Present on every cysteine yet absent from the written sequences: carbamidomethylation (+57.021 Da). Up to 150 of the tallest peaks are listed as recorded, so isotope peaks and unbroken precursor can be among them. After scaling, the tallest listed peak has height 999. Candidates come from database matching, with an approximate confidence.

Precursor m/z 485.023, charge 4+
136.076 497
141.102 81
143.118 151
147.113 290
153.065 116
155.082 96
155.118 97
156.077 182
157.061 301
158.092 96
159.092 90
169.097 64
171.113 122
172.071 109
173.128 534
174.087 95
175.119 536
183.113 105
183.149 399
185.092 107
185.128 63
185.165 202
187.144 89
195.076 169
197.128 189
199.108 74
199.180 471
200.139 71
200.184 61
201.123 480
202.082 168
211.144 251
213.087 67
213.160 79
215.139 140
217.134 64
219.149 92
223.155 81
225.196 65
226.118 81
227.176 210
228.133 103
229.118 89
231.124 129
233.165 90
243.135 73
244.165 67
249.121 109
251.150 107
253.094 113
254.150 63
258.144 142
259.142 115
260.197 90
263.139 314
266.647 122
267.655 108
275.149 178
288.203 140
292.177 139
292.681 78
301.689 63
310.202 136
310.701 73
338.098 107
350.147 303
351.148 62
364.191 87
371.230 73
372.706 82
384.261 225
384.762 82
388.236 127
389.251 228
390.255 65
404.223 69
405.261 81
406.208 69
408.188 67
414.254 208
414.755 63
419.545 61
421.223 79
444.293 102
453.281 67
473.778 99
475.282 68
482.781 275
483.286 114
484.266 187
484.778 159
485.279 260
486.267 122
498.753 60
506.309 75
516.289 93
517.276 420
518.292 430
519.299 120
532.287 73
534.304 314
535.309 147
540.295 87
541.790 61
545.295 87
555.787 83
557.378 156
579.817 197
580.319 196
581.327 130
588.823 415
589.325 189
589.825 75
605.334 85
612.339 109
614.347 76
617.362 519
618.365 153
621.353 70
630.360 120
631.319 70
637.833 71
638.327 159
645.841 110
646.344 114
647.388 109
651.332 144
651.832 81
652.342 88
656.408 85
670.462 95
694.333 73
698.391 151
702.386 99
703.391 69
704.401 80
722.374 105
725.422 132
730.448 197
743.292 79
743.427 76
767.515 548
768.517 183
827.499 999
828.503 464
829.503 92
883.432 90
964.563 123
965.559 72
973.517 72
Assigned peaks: 175.119 y1+, 288.203 y2+, 389.251 y3+, 518.292 y4+, 617.362 y5+, 730.448 y6+, 827.499 y7+, 414.254 y7++, 964.563 y8+, 482.781 y8++, 540.295 y9++, 588.823 y10++, 645.841 y11++, 702.386 y12++, 155.118 b1+, 292.177 b2+, 405.261 b3+, 534.304 b4+, 267.655 b4++, 647.388 b5+, 973.517 b8+, 555.787 b9++, 158.092 y1-NH3+, 473.778 y8-H2O++, 579.817 y10-H2O++, 275.149 b2-NH3+, 388.236 b3-NH3+, 516.289 b4-H2O+, 517.276 b4-NH3+, 259.142 b4-NH3++, 630.360 b5-NH3+, 743.427 b6-H2O+, 372.706 b6-NH3++, 506.309 a4+, 350.147 internal PDH, 351.148 internal PDH isotope, 390.255 y3+ isotope, 414.755 y7++ isotope, 483.286 y8++ isotope, 519.299 y4+ isotope, 535.309 b4+ isotope, 580.319 y10-H2O++ isotope, 589.325 y10++ isotope, 589.825 y10++ 2nd isotope, 618.365 y5+ isotope, 646.344 y11++ isotope, 828.503 y7+ isotope, 829.503 y7+ 2nd isotope, 965.559 y8+ isotope
Ranking:
- [+26.0157]-KHLEINPDHPIVETLR, 90%
Modifications: an acetaldehyde adduct on the N-terminus; Calculated mass: 1936.0530 Da; Share of listed intensity explained: 41%; Bond coverage: 15 of 15; Source protein: Heat shock protein HSP 90-beta (HSP90AB1, P08238); Protein's organism: Homo sapiens; Neutral mass: 1936.063 Da; Order taken from the database: none

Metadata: The sample is from Homo sapiens. Proteins were proteolysed with trypsin. The spectra come from Q Exactive Plus, and fragmentation was by HCD.